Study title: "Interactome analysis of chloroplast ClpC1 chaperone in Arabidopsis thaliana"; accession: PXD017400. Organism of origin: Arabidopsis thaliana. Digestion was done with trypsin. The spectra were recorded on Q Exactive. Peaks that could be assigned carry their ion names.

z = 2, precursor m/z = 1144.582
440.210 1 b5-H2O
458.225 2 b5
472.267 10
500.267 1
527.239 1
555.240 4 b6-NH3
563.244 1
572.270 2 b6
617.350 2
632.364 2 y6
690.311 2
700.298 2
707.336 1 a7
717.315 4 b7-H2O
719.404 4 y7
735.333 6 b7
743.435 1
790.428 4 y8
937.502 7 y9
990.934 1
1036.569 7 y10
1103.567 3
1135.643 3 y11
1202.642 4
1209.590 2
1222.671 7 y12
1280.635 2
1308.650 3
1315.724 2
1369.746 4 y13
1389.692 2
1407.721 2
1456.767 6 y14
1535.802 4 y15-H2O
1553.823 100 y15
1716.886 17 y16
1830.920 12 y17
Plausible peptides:
1. TAGDLNYPSFSVVFASTGEVVK, 0.99
Calculated mass: 2287.1372 Da; Matched intensity: 83%; Backbone bonds with an ion: 12 of 21; Precursor neutral mass: 2287.149 Da; Stretches of unproven order: T1-L5, T17-K22